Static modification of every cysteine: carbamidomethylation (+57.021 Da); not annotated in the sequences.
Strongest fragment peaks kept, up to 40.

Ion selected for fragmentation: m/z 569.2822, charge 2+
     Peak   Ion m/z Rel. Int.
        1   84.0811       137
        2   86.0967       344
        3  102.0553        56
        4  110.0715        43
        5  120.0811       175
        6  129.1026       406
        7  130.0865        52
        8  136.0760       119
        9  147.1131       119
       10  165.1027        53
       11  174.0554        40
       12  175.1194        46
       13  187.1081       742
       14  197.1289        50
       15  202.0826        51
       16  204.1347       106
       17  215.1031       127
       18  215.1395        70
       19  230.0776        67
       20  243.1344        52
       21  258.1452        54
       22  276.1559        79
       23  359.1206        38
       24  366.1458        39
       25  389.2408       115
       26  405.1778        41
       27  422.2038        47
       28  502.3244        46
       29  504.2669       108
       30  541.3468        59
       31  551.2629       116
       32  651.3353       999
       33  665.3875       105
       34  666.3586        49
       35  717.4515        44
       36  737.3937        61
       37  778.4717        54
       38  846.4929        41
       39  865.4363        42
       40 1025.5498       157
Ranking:
- N(deam)DEIYLLEK (about even, 45%)
- NDEIYLLEK at M+1 (about even, 40%)
Deamidation and a 13C precursor both add about 1 Da.
Ions assigned (best match): 84.08 immonium K-NH3; 86.10 immonium L/I; 102.06 immonium E; 129.10 y1-H2O; 130.09 y1-NH3; 136.08 immonium Y; 147.11 y1; 258.15 y2-H2O; 276.16 y2; 389.24 y3; 502.32 y4; 665.39 y5; 778.47 y6

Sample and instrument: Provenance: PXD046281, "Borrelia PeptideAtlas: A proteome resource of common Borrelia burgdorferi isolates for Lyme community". The sample material stems from Borreliella burgdorferi. The sample: run type: fraction series; strain: B31-5A4; extract: total proteome, high pH reversed-phase fractionation; fraction: fraction 7.